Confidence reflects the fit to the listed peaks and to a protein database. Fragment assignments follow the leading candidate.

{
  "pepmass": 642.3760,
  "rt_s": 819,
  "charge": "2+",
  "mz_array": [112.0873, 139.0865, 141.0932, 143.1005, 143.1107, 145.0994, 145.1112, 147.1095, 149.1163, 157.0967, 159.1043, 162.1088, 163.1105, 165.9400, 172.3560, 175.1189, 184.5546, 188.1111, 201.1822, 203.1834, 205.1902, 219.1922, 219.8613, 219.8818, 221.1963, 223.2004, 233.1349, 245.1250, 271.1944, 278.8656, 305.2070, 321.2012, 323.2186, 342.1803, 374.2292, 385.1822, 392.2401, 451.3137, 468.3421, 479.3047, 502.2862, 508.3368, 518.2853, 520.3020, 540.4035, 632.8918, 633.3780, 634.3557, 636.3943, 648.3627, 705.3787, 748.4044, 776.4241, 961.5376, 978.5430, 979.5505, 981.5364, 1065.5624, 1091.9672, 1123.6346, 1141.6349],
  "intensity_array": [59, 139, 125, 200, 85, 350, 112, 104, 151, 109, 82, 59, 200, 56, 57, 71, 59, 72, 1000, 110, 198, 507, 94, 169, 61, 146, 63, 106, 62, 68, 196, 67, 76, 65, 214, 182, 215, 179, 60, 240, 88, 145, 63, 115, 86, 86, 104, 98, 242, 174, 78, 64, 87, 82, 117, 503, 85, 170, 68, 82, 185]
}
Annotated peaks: 392.2401 [b(1)+]; 451.3137 [y(1)+]; 502.2862 [b(2)-H2O+]; 508.3368 [y(2)+]; 520.3020 [b(2)+]; 633.3780 [prec-H2O++]; 636.3943 [y(4)+]; 648.3627 [b(3)+]; 705.3787 [b(4)+]; 776.4241 [b(5)+]
ID: [iTRAQ8plex]-SQQGAGK[iTRAQ8plex] (98%)
Modified residues: an iTRAQ 8-plex tag on the N-terminus and an iTRAQ 8-plex tag on K7
Calculated mass: 1282.7455 Da
Explained intensity: 16%
Bonds covered: 6 of 6
Organism: Penaeus vannamei
Neutral mass: 1282.737 Da

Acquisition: Species: Penaeus vannamei. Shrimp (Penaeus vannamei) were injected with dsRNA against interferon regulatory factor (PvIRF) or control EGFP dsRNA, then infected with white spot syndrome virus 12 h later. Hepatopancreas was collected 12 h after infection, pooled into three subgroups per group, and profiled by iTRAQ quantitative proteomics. The digestion used trypsin. Acquisition instrument: Q Exactive HF.